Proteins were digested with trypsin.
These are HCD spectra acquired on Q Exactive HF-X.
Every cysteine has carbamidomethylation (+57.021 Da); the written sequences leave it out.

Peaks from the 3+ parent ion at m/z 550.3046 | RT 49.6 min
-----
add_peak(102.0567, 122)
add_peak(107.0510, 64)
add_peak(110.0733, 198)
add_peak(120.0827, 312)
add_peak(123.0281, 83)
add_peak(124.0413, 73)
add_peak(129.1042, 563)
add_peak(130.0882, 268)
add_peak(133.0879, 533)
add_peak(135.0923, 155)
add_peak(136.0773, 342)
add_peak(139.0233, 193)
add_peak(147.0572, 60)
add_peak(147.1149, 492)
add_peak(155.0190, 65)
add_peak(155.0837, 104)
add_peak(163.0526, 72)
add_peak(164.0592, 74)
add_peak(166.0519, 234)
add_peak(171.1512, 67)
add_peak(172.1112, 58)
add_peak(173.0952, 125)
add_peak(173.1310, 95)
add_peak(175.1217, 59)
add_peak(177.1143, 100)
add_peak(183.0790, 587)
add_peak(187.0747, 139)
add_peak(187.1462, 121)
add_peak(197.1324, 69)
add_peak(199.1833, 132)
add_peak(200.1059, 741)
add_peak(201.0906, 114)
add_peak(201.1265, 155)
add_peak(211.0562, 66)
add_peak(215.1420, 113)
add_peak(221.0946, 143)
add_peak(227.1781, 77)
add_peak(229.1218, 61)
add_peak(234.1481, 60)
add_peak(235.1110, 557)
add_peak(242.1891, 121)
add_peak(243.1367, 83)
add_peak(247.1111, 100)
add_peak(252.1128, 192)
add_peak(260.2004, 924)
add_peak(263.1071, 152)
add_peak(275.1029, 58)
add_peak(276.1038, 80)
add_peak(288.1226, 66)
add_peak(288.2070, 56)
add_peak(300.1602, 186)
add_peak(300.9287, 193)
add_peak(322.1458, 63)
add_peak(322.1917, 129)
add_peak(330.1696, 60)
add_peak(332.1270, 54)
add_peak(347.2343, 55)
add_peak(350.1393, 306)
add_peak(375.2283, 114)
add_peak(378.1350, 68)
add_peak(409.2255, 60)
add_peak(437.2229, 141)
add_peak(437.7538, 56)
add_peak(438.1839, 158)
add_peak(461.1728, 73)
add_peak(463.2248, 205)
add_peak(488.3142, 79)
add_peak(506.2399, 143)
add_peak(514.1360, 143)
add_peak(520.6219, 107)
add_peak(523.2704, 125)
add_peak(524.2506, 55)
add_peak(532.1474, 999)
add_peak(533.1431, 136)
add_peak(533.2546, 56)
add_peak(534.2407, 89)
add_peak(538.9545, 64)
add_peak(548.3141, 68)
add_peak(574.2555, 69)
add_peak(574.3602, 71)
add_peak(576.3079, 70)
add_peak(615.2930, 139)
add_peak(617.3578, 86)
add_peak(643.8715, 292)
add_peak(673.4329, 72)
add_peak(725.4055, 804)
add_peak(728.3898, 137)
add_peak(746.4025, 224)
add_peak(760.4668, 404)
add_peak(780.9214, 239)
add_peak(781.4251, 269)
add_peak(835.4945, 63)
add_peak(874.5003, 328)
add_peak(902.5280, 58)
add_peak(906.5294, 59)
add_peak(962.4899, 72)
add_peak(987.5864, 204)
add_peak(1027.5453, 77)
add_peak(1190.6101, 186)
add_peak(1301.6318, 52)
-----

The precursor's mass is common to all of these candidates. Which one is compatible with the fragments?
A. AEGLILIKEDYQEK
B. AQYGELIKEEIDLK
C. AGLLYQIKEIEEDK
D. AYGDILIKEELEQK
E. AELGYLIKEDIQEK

The peptide is AQYGELIKEEIDLK (B). Matching b and y ions: 2 for A, 12 for B, 1 for C, 5 for D and 2 for E.

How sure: 0.99
Ion assignments: 102.0567 -> Imm-E, 129.1042 -> y1-H2O, 130.0882 -> y1-NH3, 136.0773 -> Imm-Y, 147.1149 -> y1, 172.1112 -> a2, 183.0790 -> b2-NH3, 200.1059 -> b2, 242.1891 -> y2-H2O, 260.2004 -> y2, 300.1602 -> int(GEL), 332.1270 -> int(YGE-H2O), 350.1393 -> int(YGE), 375.2283 -> y3, 437.7538 -> y7^2, 463.2248 -> int(YGEL), 488.3142 -> y4, 617.3578 -> y5, 643.8715 -> y11^2, 725.4055 -> y12^2, 728.3898 -> y6-H2O, 746.4025 -> y6, 780.9214 -> y13-NH3^2, 781.4251 -> y13-NH3^2+i, 874.5003 -> y7, 987.5864 -> y8